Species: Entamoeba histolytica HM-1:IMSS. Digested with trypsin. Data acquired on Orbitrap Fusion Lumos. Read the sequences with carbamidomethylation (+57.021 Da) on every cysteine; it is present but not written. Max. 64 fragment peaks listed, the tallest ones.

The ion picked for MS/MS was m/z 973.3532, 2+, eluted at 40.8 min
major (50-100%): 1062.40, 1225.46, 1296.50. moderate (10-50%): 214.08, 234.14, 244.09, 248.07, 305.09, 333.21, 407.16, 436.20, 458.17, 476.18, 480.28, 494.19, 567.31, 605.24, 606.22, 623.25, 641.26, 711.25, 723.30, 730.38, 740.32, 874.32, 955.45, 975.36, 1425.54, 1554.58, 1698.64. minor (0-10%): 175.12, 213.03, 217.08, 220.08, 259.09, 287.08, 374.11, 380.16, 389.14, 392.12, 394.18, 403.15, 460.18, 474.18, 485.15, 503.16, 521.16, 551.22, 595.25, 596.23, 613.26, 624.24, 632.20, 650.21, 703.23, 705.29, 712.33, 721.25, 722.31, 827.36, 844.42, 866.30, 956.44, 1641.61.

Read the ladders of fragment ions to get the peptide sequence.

Precursor m/z 973.3532 at 2+ works out to 1944.692 Da neutral mass.

Stepping through the y ions from the C-terminus, beginning from water plus a proton (19.018):
y1 175.12: +156.10 = R
y3 436.20: +261.08 = maybe C(+57.02) + T, or M(+15.99) + N; order not shown
y4 551.22: +115.02 = D
y5 711.25: +160.03 = C(+57.02)
y6 874.32: +163.07 = Y
y7 975.36: +101.04 = T
y8 1062.40: +87.04 = S
y9 1225.46: +163.06 = Y
y10 1296.50: +71.04 = A
y11 1425.54: +129.04 = E
y12 1554.58: +129.04 = E
y13 1641.61: +87.03 = S
y14 1698.64: +57.03 = G
Delta mass, final y ion to intact peptide (MH+): 247.06 = maybe C(+57.02) + S; order not shown

b ions, from the N-terminus, starting at a proton (1.007):
b2 248.07: +247.06 = maybe C(+57.02) + S; order not shown
b3 305.09: +57.02 = G
b4 392.12: +87.03 = S
b5 521.16: +129.04 = E
b6 650.21: +129.05 = E
b7 721.25: +71.04 = A

From these steps alone: <gap 247.06>GSEEAYSTYCD<gap 261.08>R.

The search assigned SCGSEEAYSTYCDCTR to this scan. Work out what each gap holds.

247.06: SC(cam), 247.063 by calculation
261.08: C(cam)T, 261.078 by calculation
The whole peptide comes to 1944.692 Da, against 1944.692 measured.

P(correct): 99%
Annotated peaks:
* 175.12 = y1
* 436.20 = y3
* 551.22 = y4
* 711.25 = y5
* 874.32 = y6
* 975.36 = y7
* 1062.40 = y8
* 1225.46 = y9
* 1296.50 = y10
* 1425.54 = y11
* 1554.58 = y12
* 1641.61 = y13
* 1698.64 = y14
* 248.07 = b2
* 305.09 = b3
* 392.12 = b4
* 521.16 = b5
* 650.21 = b6
* 721.25 = b7
* 287.08 = b3-18
* 374.11 = b4-18
* 503.16 = b5-18
* 632.20 = b6-18
* 703.23 = b7-18
* 866.30 = b8-18
* 220.08 = a2
* 217.08 = int. SE
* 259.09 = int. EE
* 403.15 = int. GSEE